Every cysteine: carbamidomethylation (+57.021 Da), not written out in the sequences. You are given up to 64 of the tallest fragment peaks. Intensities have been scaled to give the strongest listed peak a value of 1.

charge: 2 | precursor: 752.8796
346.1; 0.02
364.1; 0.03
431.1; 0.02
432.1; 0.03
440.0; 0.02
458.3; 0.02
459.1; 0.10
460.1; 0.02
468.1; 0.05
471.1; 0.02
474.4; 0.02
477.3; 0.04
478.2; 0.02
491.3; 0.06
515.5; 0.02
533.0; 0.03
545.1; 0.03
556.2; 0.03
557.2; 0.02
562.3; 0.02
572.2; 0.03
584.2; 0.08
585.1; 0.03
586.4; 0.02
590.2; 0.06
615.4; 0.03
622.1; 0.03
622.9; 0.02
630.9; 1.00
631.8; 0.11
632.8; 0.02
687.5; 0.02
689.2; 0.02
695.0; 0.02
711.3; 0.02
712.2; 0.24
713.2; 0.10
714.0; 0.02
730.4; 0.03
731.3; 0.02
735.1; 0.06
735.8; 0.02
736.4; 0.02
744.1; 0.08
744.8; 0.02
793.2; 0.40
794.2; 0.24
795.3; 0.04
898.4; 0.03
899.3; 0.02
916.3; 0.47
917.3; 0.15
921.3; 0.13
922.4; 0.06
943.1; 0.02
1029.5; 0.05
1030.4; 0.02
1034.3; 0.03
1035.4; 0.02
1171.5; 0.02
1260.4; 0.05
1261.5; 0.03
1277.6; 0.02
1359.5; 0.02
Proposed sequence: MLPELQPYTQER (firm)
Molecular formula: C66H105N17O21S; Monoisotopic mass: 1503.7392 Da; Species: Escherichia coli; Order taken from the database: M1-L2, P3-E4, P7-Y8, Q10-R12
Ions assigned:
432.1: y3
471.1: b4
533.0: y4
556.2: a5
584.2: b5
585.1: b5 isotope
630.9: y10++
712.2: b6
713.2: b6 isotope
793.2: y6
794.2: y6 isotope
921.3: y7
922.4: y7 isotope
1034.3: y8
1035.4: y8 isotope
1260.4: y10
1261.5: y10 isotope

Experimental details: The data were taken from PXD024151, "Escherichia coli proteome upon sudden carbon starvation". The material is from Escherichia coli. The protease here was trypsin. The instrument in this experiment was LTQ Orbitrap Elite; ions were fragmented by CID. Expect fragment mass errors of up to 0.5 m/z.